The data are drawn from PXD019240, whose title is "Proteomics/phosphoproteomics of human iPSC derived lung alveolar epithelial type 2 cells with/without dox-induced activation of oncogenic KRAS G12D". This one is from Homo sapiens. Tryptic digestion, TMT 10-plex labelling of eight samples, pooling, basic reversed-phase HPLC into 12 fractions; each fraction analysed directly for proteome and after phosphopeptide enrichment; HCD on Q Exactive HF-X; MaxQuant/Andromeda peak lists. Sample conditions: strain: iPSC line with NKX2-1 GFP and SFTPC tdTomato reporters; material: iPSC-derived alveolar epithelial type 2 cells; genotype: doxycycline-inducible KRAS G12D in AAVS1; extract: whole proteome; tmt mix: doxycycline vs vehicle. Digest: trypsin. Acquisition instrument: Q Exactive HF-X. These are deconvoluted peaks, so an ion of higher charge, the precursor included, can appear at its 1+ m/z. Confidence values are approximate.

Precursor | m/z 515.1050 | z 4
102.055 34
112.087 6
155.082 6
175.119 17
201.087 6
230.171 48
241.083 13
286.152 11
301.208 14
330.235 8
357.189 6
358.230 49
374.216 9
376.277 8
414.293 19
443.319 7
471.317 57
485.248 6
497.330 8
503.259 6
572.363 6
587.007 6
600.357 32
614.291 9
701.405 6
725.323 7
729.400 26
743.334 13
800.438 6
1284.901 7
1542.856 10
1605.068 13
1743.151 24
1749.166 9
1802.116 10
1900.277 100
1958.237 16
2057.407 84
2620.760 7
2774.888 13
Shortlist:
- (tmt)-K(tmt)WPK(tmt)K(tmt)PK(tmt)	90%
PTMs: a TMT 6/10/11-plex tag on the N-terminus, a TMT 6/10/11-plex tag on K1, a TMT 6/10/11-plex tag on K4, a TMT 6/10/11-plex tag on K5 and a TMT 6/10/11-plex tag on K7; Intensity explained: 20%; Backbone bonds with an ion: 2 of 6; Protein match: Ribosomal L1 domain-containing protein 1 (RSL1D1, O76021); Order not fixed by the main ion series: K1-W2, P3-P6
Peak annotations:
| m/z | ion |
|---|---|
| 376.277 | y_1 |
| 1284.901 | y_5 |
| 2057.407 | precursor |
| 230.171 | intact tag |